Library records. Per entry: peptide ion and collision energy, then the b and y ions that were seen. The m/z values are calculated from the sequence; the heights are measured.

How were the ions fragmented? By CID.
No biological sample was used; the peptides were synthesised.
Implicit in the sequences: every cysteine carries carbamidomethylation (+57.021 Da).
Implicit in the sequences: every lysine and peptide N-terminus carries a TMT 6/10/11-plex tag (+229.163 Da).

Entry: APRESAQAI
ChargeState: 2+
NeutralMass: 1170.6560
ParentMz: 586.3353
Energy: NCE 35
mass/charge	Abund	annotation
203.139	4	y2
301.207	38	b1
342.206	21	b4 2+
385.722	17	b5 2+
398.260	4	b2
421.240	21	b6 2+
485.269	100	b7 2+
520.788	88	b8 2+
554.361	8	b3
841.473	12	b6
871.463	75	y8
969.531	21	b7
1040.569	8	b8

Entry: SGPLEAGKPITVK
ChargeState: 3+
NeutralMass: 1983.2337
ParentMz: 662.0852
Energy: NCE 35
mass/charge	Abund	annotation
288.700	2	y3 2+
317.202	5	b1
374.224	3	b2
376.276	11	y1
475.344	7	y2
572.397	6	y6 2+
576.392	15	y3
584.361	4	b4
599.863	100	b8 2+
600.908	17	y7 2+
636.426	22	y8 2+
648.390	2	b9 2+
689.476	3	y4
700.948	5	y9 2+
704.932	14	b10 2+
713.403	18	b5
755.456	11	b11 2+
757.490	2	y10 2+
784.440	5	b6
786.529	57	y5
804.990	10	b12 2+
806.016	14	y11 2+
834.527	20	y12 2+
841.462	4	b7
1198.720	3	b8
1200.808	2	y7

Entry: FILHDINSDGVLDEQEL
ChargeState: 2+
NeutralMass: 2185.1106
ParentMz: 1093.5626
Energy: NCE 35
mass/charge	Abund	annotation
377.239	3	b1
389.203	2	y3
490.323	10	b2
518.246	2	y4
585.329	5	b8 2+
603.407	17	b3
633.273	3	y5
642.843	15	b9 2+
671.354	20	b10 2+
720.888	22	b11 2+
740.466	15	b4
746.357	7	y6
777.430	21	b12 2+
792.363	2	y14 2+
834.943	65	b13 2+
845.425	2	y7
848.905	6	y15 2+
855.493	40	b5
899.465	39	b14 2+
902.447	12	y8
905.447	6	y16 2+
963.494	54	b15 2+
968.577	35	b6
1017.474	4	y9
1028.015	100	b16 2+
1082.620	10	b7
1104.505	3	y10
1169.652	14	b8
1218.548	6	y11
1284.679	61	b9
1331.633	3	y12
1341.700	7	b10
1440.768	39	b11
1446.659	2	y13
1553.853	24	b12
1583.718	4	y14
1668.879	16	b13
1696.802	3	y15
1797.922	9	b14

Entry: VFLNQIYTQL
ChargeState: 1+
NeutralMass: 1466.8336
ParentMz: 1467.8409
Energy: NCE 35
mass/charge	Abund	annotation
476.307	8	b2
589.391	13	b3
703.434	19	b4
831.493	73	b5
944.577	100	b6
1107.640	87	b7
1139.609	2	y9
1208.688	61	b8
1336.746	71	b9

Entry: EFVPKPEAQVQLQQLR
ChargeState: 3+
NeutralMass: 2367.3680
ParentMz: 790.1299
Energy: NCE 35
mass/charge	Abund	annotation
288.203	1	y2
359.213	14	b1
416.262	2	y3
506.281	30	b2
530.334	50	b5 2+
544.320	4	y4
578.860	1	b6 2+
605.350	44	b3
606.838	11	y10 2+
643.381	40	b7 2+
655.365	2	y11 2+
657.404	7	y5
678.900	10	b8 2+
702.402	2	b4
742.929	36	b9 2+
792.464	4	b10 2+
833.994	2	y12 2+
856.493	22	b11 2+
882.520	100	y13 2+
884.531	14	y7
913.035	16	b12 2+
932.054	17	y14 2+
977.064	17	b13 2+
1005.589	24	y15 2+
1012.590	10	y8
1041.093	18	b14 2+
1059.660	6	b5
1083.627	28	y9
1097.635	14	b15 2+
1212.670	2	y10
1309.722	34	y11
1764.033	2	y13

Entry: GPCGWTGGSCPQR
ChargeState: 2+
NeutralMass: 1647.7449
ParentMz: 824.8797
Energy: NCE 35
mass/charge	Abund	annotation
287.192	21	b1
352.661	1	y6 2+
384.244	5	b2
400.230	25	y3
431.695	9	y8 2+
544.275	23	b3
553.246	3	y10 2+
560.261	20	y4
601.297	24	b4
633.261	3	y11 2+
647.293	9	y5
681.788	25	y12 2+
704.314	27	y6
761.336	64	y7
787.376	49	b5
862.384	65	y8
888.424	51	b6
945.445	20	b7
1002.466	17	b8
1048.463	29	y9
1089.499	45	b9
1105.484	37	y10
1249.529	100	b10
1265.515	8	y11
1346.582	1	b11
1362.568	71	y12
1474.641	37	b12

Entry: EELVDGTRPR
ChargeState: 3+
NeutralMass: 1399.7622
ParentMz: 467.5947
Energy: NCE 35
mass/charge	Abund	annotation
175.119	6	y1
265.164	1	y4 2+
272.172	9	y2
293.675	100	y5 2+
351.188	2	y6 2+
359.213	2	b1
400.722	2	y7 2+
428.273	1	y3
457.264	8	y8 2+
488.255	7	b2
521.786	3	y9 2+
565.306	19	b8 2+
586.342	4	y5
601.339	13	b3
613.833	5	b9 2+
700.408	3	b4
701.369	2	y6
815.435	37	b5

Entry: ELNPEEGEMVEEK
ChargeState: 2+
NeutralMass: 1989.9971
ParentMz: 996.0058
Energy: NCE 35
mass/charge	Abund	annotation
359.213	20	b1
376.276	16	y1
472.297	19	b2
505.318	19	y2
586.340	59	b3
634.361	21	y3
683.393	3	b4
703.340	3	y10 2+
733.429	11	y4
812.435	19	b5
816.903	1	y12 2+
864.470	24	y5
941.478	43	b6
1050.534	49	y7
1127.542	22	b8
1179.576	22	y8
1258.582	13	b9
1308.619	6	y9
1357.651	14	b10
1405.672	100	y10
1486.693	18	b11
1519.715	26	y11
1615.736	17	b12
1632.799	18	y12

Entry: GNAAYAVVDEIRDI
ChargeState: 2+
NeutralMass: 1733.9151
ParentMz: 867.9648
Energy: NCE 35
mass/charge	Abund	annotation
287.192	4	b1
401.235	10	b2
403.230	14	y3
472.272	16	b3
515.282	8	y9 2+
516.314	53	y4
543.309	33	b4
596.814	6	y10 2+
645.357	75	y5
706.372	41	b5
744.904	24	b12 2+
760.384	14	y6
777.409	55	b6
802.418	73	b13 2+
876.478	35	b7
958.520	14	y8
975.546	27	b8
1029.557	20	y9
1090.573	100	b9
1192.621	22	y10
1219.616	43	b10
1263.658	14	y11
1332.700	4	b11
1334.695	8	y12
1448.738	6	y13

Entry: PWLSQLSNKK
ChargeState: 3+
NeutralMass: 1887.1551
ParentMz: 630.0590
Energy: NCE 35
mass/charge	Abund	annotation
367.270	23	y2 2+
376.276	54	y1
424.292	31	y3 2+
467.808	77	y4 2+
513.302	77	b2
524.350	54	y5 2+
588.379	31	y6 2+
688.437	100	y8 2+
713.418	31	b4
733.534	15	y2
756.951	69	b9 2+
781.477	69	y9 2+
841.477	31	b5
847.577	15	y3
934.609	38	y4
954.561	23	b6
1041.593	15	b7
1047.693	15	y5
1262.783	8	y7

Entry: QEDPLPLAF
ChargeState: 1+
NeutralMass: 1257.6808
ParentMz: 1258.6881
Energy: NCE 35
mass/charge	Abund	annotation
358.229	2	b1
447.260	2	y4
487.271	10	b2
602.298	100	b3
657.397	3	y6
699.351	8	b4
812.435	64	b5
909.488	3	b6
1022.572	37	b7
1093.609	62	b8

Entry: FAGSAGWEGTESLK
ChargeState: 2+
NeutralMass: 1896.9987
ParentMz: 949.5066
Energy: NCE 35
mass/charge	Abund	annotation
376.276	40	y1
377.239	36	b1
448.276	26	b2
489.360	15	y2
505.297	22	b3
576.392	53	y3
592.329	42	b4
663.366	36	b5
705.434	18	y4
720.388	38	b6
806.482	13	y5
863.504	100	y6
906.467	33	b7
992.546	47	y7
1035.510	77	b8
1092.531	11	b9
1178.625	24	y8
1193.579	12	b10
1235.647	64	y9
1306.684	28	y10
1322.621	33	b11
1393.716	15	y11
1409.653	14	b12
1450.738	36	y12
1521.775	36	y13
1522.738	37	b13

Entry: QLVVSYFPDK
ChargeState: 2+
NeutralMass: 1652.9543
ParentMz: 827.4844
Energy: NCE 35
mass/charge	Abund	annotation
358.229	42	b1
376.276	100	y1
471.313	61	b2
491.303	5	y2
542.797	10	y7 2+
570.381	97	b3
588.355	95	y3
669.450	74	b4
735.424	54	y4
756.482	34	b5
898.487	29	y5
919.545	24	b6
985.519	75	y6
1066.613	60	b7
1084.588	69	y7
1183.656	29	y8
1278.693	53	b9
1296.740	24	y9

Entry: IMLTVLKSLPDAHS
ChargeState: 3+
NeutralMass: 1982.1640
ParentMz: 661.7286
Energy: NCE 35
mass/charge	Abund	annotation
243.109	2	y2
314.146	7	y3
343.254	2	b1
474.295	1	b2
526.226	12	y5
542.303	1	y8 2+
587.379	3	b3
629.422	22	b7 2+
639.310	4	y6
648.380	2	y10 2+
672.938	20	b8 2+
688.427	2	b4
726.342	3	y7
729.480	70	b9 2+
787.495	5	b5
820.966	2	y13 2+
835.520	100	b11 2+
871.039	55	b12 2+
900.579	2	b6
1083.600	1	y8